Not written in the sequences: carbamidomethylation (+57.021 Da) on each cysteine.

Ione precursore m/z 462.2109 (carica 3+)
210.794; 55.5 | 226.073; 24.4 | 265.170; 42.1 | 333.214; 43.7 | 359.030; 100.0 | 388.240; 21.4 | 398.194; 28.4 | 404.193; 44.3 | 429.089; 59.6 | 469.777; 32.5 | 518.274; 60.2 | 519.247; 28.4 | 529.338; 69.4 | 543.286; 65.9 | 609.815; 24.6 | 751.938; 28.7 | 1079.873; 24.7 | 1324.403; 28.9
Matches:
1. SNM(ox)S(ph)PDKPVSVK | 0.90
Mods: oxidation on M3 and phosphorylation on S4 | Error: +0.2 ppm
Labelled peaks:
210.794; 55.5 <?> | 226.073; 24.4 <?> | 265.170; 42.1 <y5++> | 333.214; 43.7 <y3+> | 359.030; 100.0 <?> | 388.240; 21.4 <?> | 398.194; 28.4 <?> | 404.193; 44.3 <?> | 429.089; 59.6 <?> | 469.777; 32.5 <y9-H3PO4++> | 518.274; 60.2 <?> | 519.247; 28.4 <?> | 529.338; 69.4 <y5+> | 543.286; 65.9 <y10-H3PO4++> | 609.815; 24.6 <?> | 751.938; 28.7 <?> | 1079.873; 24.7 <?> | 1324.403; 28.9 <?>

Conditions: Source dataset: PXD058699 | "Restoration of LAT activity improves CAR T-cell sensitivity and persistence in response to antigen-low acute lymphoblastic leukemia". Organism of origin: Homo sapiens. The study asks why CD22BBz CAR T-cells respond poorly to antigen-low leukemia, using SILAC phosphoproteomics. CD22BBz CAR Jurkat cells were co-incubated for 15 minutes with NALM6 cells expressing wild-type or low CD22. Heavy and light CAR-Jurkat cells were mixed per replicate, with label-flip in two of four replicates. Digestion was done with trypsin. Note that the instrument was Q Exactive HF-X. Charge deconvolution was applied to those fragments whose charge was readable.